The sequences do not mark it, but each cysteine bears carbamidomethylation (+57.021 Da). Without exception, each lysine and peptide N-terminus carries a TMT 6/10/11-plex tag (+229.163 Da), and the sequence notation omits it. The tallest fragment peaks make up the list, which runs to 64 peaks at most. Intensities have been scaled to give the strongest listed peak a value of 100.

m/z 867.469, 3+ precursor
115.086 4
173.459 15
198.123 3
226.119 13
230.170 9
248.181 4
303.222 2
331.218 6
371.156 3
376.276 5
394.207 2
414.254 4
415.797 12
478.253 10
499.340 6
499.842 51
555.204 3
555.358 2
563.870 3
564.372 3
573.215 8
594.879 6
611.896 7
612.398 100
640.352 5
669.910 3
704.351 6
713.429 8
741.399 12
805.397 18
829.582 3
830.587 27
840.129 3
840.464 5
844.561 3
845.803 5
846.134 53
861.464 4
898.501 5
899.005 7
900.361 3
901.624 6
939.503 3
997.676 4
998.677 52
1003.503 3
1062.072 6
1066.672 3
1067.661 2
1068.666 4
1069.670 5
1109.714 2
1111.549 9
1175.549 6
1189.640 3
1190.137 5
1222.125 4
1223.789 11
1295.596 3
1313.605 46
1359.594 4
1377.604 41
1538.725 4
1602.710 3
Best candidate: TM[Oxidation]PETPTGDSDPQPAPKK
Estimated confidence: almost certain
Modified residues: oxidation on M2
Chemical formula: C104[13C]12H189N24[15N]3O37S
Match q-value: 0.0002
Protein: Sperm protein associated with the nucleus on the X chromosome B1 (SPANXB1, Q9NS25)
Precursor neutral mass: 2599.385 Da
Interpreted peaks: [(198.123, "internal PQ-CO"), (226.119, "internal PQ"), (230.170, "cleaved tag"), (303.222, "a1"), (331.218, "b1"), (371.156, "internal PTGD"), (376.276, "y1"), (394.207, "internal PQPA"), (414.254, "b2-CH4SO"), (415.797, "y3^2"), (478.253, "b2"), (499.842, "y5^2"), (555.358, "y6-NH3^2"), (563.870, "y6^2"), (564.372, "y6^2 M+1"), (573.215, "internal PTGDSD"), (612.398, "y7^2"), (640.352, "b4-CH4SO"), (669.910, "y8^2"), (704.351, "b4"), (713.429, "y9^2"), (741.399, "b5-CH4SO"), (805.397, "b5"), (830.587, "y3"), (846.134, "precursor-CH4SO^3"), (861.464, "precursor-H2O^3"), (898.501, "y13^2"), (899.005, "y13^2 M+1"), (901.624, "y4"), (939.503, "b7-CH4SO"), (998.677, "y5"), (1003.503, "b7"), (1062.072, "y16^2"), (1109.714, "y6-NH3"), (1111.549, "b9-CH4SO"), (1175.549, "b9"), (1223.789, "y7"), (1313.605, "b11-CH4SO"), (1359.594, "b11-H2O"), (1377.604, "b11"), (1538.725, "b13-CH4SO"), (1602.710, "b13")]

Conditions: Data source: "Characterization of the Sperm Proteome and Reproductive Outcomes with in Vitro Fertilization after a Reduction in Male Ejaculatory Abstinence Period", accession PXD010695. Species of origin: Homo sapiens. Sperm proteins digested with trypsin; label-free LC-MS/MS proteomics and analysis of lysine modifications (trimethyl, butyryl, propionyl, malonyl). The sample: material: sperm from semen; clinical group: normal. Digestion of the proteins employed trypsin. Peptides were fragmented with HCD and the spectra were recorded on Orbitrap Fusion.